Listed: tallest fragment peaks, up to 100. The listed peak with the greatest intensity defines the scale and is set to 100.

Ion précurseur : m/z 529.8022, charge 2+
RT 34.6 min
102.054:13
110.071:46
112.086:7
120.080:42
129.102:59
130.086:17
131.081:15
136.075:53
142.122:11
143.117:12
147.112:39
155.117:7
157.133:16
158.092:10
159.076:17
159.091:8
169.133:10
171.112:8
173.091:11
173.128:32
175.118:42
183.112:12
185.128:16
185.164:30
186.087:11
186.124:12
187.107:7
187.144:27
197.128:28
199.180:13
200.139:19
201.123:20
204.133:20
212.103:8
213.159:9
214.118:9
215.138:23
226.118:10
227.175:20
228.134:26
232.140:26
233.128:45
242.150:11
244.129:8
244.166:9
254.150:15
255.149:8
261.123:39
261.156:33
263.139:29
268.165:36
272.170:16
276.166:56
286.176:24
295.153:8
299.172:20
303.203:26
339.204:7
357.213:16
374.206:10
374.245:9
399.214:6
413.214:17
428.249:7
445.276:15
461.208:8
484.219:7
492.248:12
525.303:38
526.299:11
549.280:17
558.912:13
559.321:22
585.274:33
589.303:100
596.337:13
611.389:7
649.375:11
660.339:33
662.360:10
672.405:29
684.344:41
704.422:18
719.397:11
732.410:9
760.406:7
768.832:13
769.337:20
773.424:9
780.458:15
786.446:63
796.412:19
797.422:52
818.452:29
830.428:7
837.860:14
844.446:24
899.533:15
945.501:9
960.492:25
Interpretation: ITALAPPTM[Oxidation]K - firm
Modifications: oxidation on M9
Precursor mass error: +5.4 ppm
Intensity explained: 25%
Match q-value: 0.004
Precursor neutral mass: 1057.590 Da
Stretches of unproven order: P7-M9
Ion assignments: 129.102 y1-18, 130.086 y1-17, 147.112 y1, 187.144 a2, 197.128 b2-18, 215.138 b2, 268.165 b3-18, 286.176 b3, 295.153 y5^2, 428.249 y4-64, 492.248 y4, 525.303 y5-64, 589.303 y5, 596.337 y6-64, 660.339 y6, 773.424 y7, 780.458 y8-64, 844.446 y8, 945.501 y9

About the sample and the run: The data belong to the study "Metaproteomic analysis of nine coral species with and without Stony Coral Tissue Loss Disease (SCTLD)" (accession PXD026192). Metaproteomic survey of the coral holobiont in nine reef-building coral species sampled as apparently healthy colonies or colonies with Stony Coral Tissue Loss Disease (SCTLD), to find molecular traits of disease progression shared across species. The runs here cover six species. Conditions of this sample: organism: Meandrina meandrites; material: coral nubbin (tissue with skeleton). Proteolysis was carried out with trypsin. Data acquired on Orbitrap Fusion Lumos.